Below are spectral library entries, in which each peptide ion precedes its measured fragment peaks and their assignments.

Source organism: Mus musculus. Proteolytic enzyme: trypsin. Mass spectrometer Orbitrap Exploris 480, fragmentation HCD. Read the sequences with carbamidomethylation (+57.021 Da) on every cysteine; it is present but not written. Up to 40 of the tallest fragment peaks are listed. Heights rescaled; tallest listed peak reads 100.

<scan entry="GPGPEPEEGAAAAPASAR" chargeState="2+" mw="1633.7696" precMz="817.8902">
<mzs>127.087 129.102 147.113 155.081 169.097 175.119 216.098 226.119 227.102 255.144 284.124 288.203 335.172 343.198 355.160 381.175 420.186 438.197 501.278 572.317 574.308 599.300 643.355 645.267 714.390 753.368 785.428 789.383 800.372 842.446 864.341 935.377 971.488 1064.416 1100.522 1197.585 1207.538 1289.533 1480.690 1481.717</mzs>
<intensities>20 9 8 14 9 18 45 12 15 7 12 10 10 8 9 9 15 16 23 11 11 20 12 11 16 10 8 10 32 34 35 16 21 10 9 100 13 19 17 10</intensities>
<label>"a2" "" "" "b2" "internal AP" "y1" "" "" "internal PE" "" "internal GPE" "" "" "" "" "internal PGPE" "b5-18" "b5" "y5" "y6" "" "y13^2+" "y7" "" "y8" "" "y9" "y17^2+" "" "y10" "" "" "y11" "" "y12" "y13" "" "" "y16" ""</label>
</scan>
Estimated confidence: 0.99

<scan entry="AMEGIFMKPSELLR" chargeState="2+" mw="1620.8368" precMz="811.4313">
<mzs>110.071 120.081 127.087 129.102 130.086 136.075 147.113 159.075 159.091 175.088 175.119 187.071 201.123 203.084 209.140 256.129 258.144 286.140 288.203 300.155 389.147 474.240 714.413 768.336 842.511 889.466 921.479 973.553 1019.446 1020.458 1034.567 1108.529 1109.526 1120.616 1122.609 1222.560 1223.555 1249.655 1290.731 1336.647</mzs>
<intensities>36 38 21 53 12 27 20 16 14 40 54 40 15 36 16 34 12 32 38 14 27 18 100 12 39 22 13 46 12 13 17 14 18 79 15 18 24 20 13 15</intensities>
<label>"" "F immonium" "" "" "" "" "" "internal EG-28" "" "a2" "y1" "internal EG" "" "b2" "" "" "" "" "y2" "internal EGI" "b4" "" "y6" "" "y7" "" "" "y8" "" "" "" "" "" "y9" "" "" "" "" "y11" ""</label>
</scan>
Estimated confidence: 0.90

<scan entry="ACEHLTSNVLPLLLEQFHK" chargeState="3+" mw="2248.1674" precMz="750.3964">
<mzs>110.071 120.081 129.102 130.086 136.076 141.102 147.113 175.119 183.149 185.165 197.128 199.180 211.144 214.155 242.150 263.139 310.176 324.229 402.160 404.076 442.278 492.731 539.332 562.827 571.357 611.260 688.341 702.395 712.305 756.356 801.427 841.454 869.443 883.460 895.373 913.380 914.523 982.523 1012.454 1124.649</mzs>
<intensities>31 100 48 21 58 19 45 17 35 17 26 23 27 55 23 79 15 15 15 26 18 15 41 16 24 17 19 16 15 17 25 27 27 15 21 63 16 17 72 78</intensities>
<label>"H immonium" "F immonium" "y1-18" "y1-17" "" "" "y1" "" "internal LP-28" "" "" "" "internal LP" "" "" "" "" "internal LPL" "" "" "" "" "" "y9^2+" "" "b5" "y5" "" "b6" "" "y6" "" "" "" "b8-18" "b8" "y7" "" "b9" "y9"</label>
</scan>
Estimated confidence: 0.99

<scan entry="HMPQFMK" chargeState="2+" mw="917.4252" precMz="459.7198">
<mzs>110.071 120.081 129.102 130.086 136.076 141.102 147.113 166.061 169.097 173.128 175.119 193.108 201.123 226.118 233.128 235.119 241.111 257.161 258.144 260.196 261.123 269.106 275.170 278.153 345.229 355.159 373.186 425.221 429.213 482.284 494.215 495.233 501.266 504.227 632.350 641.284 650.332 663.324 781.374 783.410</mzs>
<intensities>100 47 60 32 12 13 45 14 11 10 24 92 20 50 11 39 17 9 16 25 9 55 10 11 11 9 46 24 11 10 20 27 32 12 14 13 45 16 11 11</intensities>
<label>"H immonium" "F immonium" "y1-18" "y1-17" "" "" "y1" "" "" "" "" "" "" "internal PQ" "" "" "a2" "" "" "" "y2-17" "b2" "" "y2" "" "" "internal PQF" "y3" "" "" "b4" "" "" "internal MPQF" "" "b5" "y5" "" "y6" ""</label>
</scan>
Estimated confidence: 0.99

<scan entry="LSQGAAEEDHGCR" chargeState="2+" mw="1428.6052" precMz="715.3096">
<mzs>110.071 129.103 147.113 173.129 175.119 216.098 227.801 273.119 285.155 309.128 311.173 332.193 344.156 356.231 386.204 392.171 487.194 520.735 522.714 529.229 551.222 597.736 606.246 606.741 615.260 632.247 644.255 658.766 697.332 698.344 699.306 773.299 902.342 916.440 973.377 1044.417 1084.422 1101.437 1212.468 1229.502</mzs>
<intensities>18 13 10 11 16 17 12 12 11 8 9 18 8 9 8 28 11 8 13 92 22 11 31 51 11 10 22 31 9 10 9 38 48 17 80 31 8 100 10 9</intensities>
<label>"H immonium" "" "" "a2" "y1" "internal SQ" "" "internal SQG" "" "" "b3-18" "" "internal SQGA" "" "b4" "y3" "y8^2+" "" "y9^2+" "y4" "y10^2+" "" "y11-18^2+" "y11-17^2+" "" "" "y5" "y12^2+" "" "" "" "y6" "y7" "" "y8" "y9" "y10-17" "y10" "y11-17" "y11"</label>
</scan>
Estimated confidence: 0.99